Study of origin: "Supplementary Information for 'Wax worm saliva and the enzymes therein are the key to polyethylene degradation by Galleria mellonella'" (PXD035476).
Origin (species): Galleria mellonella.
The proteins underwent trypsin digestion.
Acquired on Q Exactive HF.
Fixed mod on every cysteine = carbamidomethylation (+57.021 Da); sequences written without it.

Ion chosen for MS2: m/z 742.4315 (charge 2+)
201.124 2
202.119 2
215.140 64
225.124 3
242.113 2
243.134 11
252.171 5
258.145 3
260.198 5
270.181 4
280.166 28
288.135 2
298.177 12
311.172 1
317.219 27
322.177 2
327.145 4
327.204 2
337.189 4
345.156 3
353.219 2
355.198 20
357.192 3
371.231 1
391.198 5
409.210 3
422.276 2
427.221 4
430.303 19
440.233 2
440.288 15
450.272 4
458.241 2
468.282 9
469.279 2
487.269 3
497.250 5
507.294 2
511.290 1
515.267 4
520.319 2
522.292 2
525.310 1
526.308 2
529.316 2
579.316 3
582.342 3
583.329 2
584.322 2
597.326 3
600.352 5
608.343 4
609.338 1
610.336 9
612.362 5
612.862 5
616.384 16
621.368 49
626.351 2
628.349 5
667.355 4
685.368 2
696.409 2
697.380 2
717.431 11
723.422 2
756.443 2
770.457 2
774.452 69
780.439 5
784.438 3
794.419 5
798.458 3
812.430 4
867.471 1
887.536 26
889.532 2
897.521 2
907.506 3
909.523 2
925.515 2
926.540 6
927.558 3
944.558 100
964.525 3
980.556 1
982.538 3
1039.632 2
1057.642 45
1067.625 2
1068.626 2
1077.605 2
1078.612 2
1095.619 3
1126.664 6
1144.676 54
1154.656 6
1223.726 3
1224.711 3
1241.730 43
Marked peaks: y_2 260.198, y_3 317.219, y_4 430.303, y_5 616.384, y_6 717.431, y_7 774.452, y_8 887.536, y_9 944.558, y_10 1057.642, y_11 1144.676, y_12 1241.730, y_12 2+ 621.368, b_2 243.134, b_4 427.221, b_6 597.326, y_7-H2O 756.443, y_9-H2O 926.540, y_10-H2O 1039.632, y_10-H2O 2+ 520.319, y_11-H2O 1126.664, y_12-H2O 1223.726, y_12-NH3 1224.711, y_12-H2O 2+ 612.362, b_2-H2O 225.124, b_3-H2O 322.177, b_4-H2O 409.210, b_5-H2O 522.292, b_6-H2O 579.316, a_2 215.140, internal-SL 201.124, internal-SLG 258.145, internal-IPS-H2O 280.166, internal-TW 288.135, internal-IPS 298.177, internal-GTW-H2O 327.145, internal-GTW 345.156, internal-PSLG 355.198, internal-WLG 357.192, internal-SLGL 371.231, internal-LGTW 458.241, internal-PSLGL 468.282, y_12-H2O 2+ isotope 612.862
First choice: EIPSLGLGTWLGLK [0.99]
Modified residues: none
Monoisotopic mass: 1482.8446 Da
Mass error: +2.6 ppm
Explained intensity: 79%
Cleavages seen: 11 of 13
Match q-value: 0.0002
Protein: Aldo-keto reductase AKR2E4-like (LOC113514035, A0ABM3N0R4)
Residues: 35-48
Precursor neutral mass: 1482.848 Da
Order not fixed by the main ion series: E1-I2, L13-K14